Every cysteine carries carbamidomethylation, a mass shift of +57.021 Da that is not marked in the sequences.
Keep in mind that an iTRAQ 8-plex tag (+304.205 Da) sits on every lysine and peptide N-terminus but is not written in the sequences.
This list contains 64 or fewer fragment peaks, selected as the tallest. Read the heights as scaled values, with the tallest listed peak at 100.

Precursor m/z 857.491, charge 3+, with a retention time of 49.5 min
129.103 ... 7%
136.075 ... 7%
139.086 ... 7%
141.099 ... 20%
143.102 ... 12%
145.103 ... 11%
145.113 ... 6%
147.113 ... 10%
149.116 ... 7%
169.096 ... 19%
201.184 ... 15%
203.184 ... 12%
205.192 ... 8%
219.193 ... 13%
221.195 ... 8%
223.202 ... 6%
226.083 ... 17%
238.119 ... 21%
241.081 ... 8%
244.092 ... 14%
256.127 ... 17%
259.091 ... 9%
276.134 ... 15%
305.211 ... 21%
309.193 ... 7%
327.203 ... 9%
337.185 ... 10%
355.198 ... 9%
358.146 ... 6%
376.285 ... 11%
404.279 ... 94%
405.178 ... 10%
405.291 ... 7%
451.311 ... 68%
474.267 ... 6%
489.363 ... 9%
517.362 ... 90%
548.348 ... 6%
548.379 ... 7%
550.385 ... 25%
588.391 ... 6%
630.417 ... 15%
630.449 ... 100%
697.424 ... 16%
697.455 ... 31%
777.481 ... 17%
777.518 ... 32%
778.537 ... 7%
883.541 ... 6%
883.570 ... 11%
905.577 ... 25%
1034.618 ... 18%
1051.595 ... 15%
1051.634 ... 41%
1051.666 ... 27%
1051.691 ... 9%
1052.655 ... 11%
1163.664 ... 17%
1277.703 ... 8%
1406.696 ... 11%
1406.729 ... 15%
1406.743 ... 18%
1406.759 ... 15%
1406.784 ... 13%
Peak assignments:
| m/z | ion |
|---|---|
| 451.311 | y1 +K |
| 550.385 | y2 +V |
| 697.455 | y3 +F |
| 1051.634 | y7 |
| 404.279 | b1 +V |
| 517.362 | b2 +L |
| 630.449 | b3 +I |
| 777.518 | b4 +F |
| 905.577 | b5 +Q |
| 1034.618 | b6 +E |
| 1163.664 | b7 +E |
| 1277.703 | b8 +N |
| 1406.743 | b9 +E |
| 376.285 | a1 |
| 489.363 | a2 |
| 169.096 | int(PA) |
| 226.083 | int(EN-H2O) |
| 238.119 | int(PAS-H2O) |
| 241.081 | int(EE-H2O) |
| 244.092 | int(EN) |
| 256.127 | int(PAS) |
| 259.091 | int(EE) |
| 276.134 | int(FQ) |
| 355.198 | int(PASV) |
| 405.178 | int(FQE) |
| 305.211 | tag ion |
Sequence: VLIFQEENEIPASVFVK 0.99
Modifications: only the fixed ones
Bond coverage: 13 of 16
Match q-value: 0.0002

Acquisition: The biological source of the sample is Felis catus. The sample: time: 7 days post-infection. The proteins underwent trypsin digestion. The measurements were made on TripleTOF 5600.